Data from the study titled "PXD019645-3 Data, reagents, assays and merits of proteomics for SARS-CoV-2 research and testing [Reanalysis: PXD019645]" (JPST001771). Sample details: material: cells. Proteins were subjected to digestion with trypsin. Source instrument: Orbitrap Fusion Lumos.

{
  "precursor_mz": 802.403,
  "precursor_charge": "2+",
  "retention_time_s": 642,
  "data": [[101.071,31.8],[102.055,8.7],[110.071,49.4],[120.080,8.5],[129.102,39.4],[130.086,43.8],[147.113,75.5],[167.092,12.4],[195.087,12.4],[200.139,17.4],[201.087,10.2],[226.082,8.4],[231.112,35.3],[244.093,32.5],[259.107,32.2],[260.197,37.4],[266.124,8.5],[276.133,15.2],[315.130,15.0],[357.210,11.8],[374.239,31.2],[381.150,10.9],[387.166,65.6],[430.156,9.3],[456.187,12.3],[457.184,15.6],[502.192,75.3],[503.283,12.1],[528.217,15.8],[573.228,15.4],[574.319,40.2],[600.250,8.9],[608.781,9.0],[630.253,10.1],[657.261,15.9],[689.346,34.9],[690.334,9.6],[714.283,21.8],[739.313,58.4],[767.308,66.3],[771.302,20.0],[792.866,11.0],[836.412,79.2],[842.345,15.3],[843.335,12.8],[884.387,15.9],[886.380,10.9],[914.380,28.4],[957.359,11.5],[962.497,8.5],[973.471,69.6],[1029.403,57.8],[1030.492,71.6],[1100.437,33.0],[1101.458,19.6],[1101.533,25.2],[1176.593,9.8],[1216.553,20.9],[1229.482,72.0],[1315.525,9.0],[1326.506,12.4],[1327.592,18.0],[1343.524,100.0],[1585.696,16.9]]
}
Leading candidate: AEQVDVVLC[Carbamidomethyl]GGDTLK
P(correct): 0.90
Molecular formula: C67H114N18O25S | Calculated monoisotopic mass: 1602.7923 Da | Matched intensity: 16% | Bond coverage: 5 of 14
Explained peaks: 101.071 -> imm Q, 102.055 -> imm E, 129.102 -> y1-H2O, 130.086 -> y1-NH3, 147.113 -> y1, 201.087 -> b2, 260.197 -> y2, 962.497 -> y9, 1176.593 -> y11, 1327.592 -> b13-NH3